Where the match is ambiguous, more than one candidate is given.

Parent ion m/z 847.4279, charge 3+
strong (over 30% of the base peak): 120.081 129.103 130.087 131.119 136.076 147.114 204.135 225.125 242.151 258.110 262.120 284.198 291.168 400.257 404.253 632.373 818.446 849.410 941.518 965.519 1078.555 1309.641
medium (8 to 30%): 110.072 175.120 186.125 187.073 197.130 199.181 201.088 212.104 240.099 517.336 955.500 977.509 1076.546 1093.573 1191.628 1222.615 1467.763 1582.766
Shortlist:
1) LQENFNVLDFELTKEDMDLVK [0.90]
Precursor error: +4.0 ppm
Order not fixed by the main ion series: L1-Q2, E3-L8, F10-E11, E15-V20
Annotated peaks: y1 = 147.114, y7 = 849.410, y8 = 977.509, y9 = 1078.555, y10 = 1191.628, y12 = 1467.763, y13 = 1582.766, b2 = 242.151, y1-18 = 129.103, y1-17 = 130.087, y18-18^2+ = 1076.546, b2-17 = 225.125, immonium F = 120.081

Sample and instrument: Proteins were digested with trypsin. Tandem mass spectra were obtained by HCD.